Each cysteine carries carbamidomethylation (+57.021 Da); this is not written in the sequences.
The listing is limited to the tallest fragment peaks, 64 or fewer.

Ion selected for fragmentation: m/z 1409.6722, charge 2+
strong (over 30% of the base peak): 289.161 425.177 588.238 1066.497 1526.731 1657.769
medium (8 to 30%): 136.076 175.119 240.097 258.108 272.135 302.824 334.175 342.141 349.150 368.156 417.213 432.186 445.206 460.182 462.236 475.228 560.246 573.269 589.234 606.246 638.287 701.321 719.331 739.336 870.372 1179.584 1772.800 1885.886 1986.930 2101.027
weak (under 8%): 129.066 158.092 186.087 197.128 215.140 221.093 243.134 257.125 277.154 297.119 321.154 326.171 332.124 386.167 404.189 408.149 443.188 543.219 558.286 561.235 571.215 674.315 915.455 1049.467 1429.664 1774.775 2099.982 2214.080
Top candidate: EQQGYLLTLDMPSYLPVMTYADNR [near certain]
Calculated mass: 2817.3354 Da; Explained intensity: 77%; Bonds covered: 20 of 23; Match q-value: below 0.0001; Species: Proteus mirabilis
Fragment assignments: 136.08 [Imm-Y]; 158.09 [y1-NH3]; 175.12 [y1]; 186.09 [internal QG]; 197.13 [internal PV]; 215.14 [internal LT]; 221.09 [internal GY]; 240.10 [b2-H2O]; 257.13 [internal QQ]; 258.11 [b2]; 272.14 [y2-NH3]; 277.15 [internal YL]; 289.16 [y2]; 334.18 [internal GYL]; 349.15 [internal QGY]; 368.16 [b3-H2O]; 386.17 [b3]; 404.19 [y3]; 425.18 [b4-H2O]; 443.19 [b4]; 462.24 [internal QGYL]; 475.23 [y4]; 588.24 [b5-H2O]; 606.25 [b5]; 638.29 [y5]; 701.32 [b6-H2O]; 719.33 [b6]; 739.34 [y6]; 870.37 [y7]; 915.46 [b8-H2O]; 1049.47 [y9-NH3]; 1066.50 [y9]; 1179.58 [y10]; 1429.66 [y12]; 1526.73 [y13]; 1657.77 [y14]; 1772.80 [y15]; 1885.89 [y16]; 1986.93 [y17]

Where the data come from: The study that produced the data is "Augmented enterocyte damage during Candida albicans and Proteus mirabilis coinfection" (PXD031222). Species listed for the study: Candida albicans and Proteus mirabilis HI4320. Experimental condition: strain: HI4320; medium: KBM cell culture medium; treatment: none (unconditioned medium); time: 5 h. Proteolysis: trypsin. Mass spectrometer used: Q Exactive HF.